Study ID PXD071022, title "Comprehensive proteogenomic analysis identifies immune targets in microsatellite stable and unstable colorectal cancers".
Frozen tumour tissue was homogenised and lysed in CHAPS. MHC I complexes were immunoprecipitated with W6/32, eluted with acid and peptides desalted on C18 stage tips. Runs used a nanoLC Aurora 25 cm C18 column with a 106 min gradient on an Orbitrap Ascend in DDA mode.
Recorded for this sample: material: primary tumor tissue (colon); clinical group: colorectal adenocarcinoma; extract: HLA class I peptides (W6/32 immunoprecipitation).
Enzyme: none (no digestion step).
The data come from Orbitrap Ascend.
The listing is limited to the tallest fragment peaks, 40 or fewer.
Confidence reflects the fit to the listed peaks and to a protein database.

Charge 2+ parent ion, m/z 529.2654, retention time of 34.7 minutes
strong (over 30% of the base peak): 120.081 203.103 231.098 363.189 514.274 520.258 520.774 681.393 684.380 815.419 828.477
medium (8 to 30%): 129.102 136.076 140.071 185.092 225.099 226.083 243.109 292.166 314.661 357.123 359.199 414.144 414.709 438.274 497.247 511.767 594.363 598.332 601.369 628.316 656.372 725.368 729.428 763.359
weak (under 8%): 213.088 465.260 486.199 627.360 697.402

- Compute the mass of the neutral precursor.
  1056.516 Da, calculated as (m/z − 1.00728) × 2.

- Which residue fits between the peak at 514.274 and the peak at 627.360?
  Delta = 113.086; match: leucine or isoleucine (L/I) (residue mass 113.084).

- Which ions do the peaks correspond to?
  514.27	y4
627.36	y5 +L
684.38	y6 +G
815.42	y7 +M
243.11	b2 +QN
497.25	y4-NH3
225.10	b2-H2O
226.08	b2-NH3
357.12	b3-NH3
414.14	b4-NH3
520.26	precursor-H2O^2+

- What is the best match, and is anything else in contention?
  QNMGLPQNR
Probability correct: 99%
Other contenders: none